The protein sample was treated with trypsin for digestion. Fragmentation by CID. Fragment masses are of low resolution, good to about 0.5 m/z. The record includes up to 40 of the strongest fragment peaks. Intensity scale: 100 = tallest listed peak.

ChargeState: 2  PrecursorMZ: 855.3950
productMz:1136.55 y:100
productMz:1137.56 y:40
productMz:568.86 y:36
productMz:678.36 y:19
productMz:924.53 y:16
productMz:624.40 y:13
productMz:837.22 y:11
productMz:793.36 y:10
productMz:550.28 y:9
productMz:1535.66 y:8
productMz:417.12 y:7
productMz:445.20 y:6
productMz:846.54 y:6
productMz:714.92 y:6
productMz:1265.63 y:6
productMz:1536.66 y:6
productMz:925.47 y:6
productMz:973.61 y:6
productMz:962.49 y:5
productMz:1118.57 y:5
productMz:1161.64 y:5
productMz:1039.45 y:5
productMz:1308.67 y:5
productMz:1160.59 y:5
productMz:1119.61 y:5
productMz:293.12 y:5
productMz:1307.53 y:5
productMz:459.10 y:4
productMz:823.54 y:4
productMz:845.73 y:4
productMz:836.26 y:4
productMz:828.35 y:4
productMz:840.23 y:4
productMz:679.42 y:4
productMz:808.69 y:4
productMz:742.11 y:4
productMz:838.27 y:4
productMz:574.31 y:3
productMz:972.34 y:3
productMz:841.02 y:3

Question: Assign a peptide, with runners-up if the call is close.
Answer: {"(-17.03)-QGLYEPDMDKFIDR": "99%"}

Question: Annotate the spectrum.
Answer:
1136.55 y9
1137.56 y9 13C
568.86 y9^2+
678.36 y5
924.53 y7
624.40 y10-H2O^2+
793.36 y6
550.28 y4
1535.66 b13
417.12 a4
445.20 b4
846.54 parent-H2O^2+
714.92 y11^2+
1265.63 y10
1536.66 b13 13C
925.47 y7 13C
1118.57 y9-H2O
1039.45 y8
1160.59 b10
1307.53 b11
679.42 y5 13C
574.31 b5

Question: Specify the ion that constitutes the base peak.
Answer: That peak, m/z 1136.55, is y9: the last 9 residues (PDMDKFIDR), charge 1+.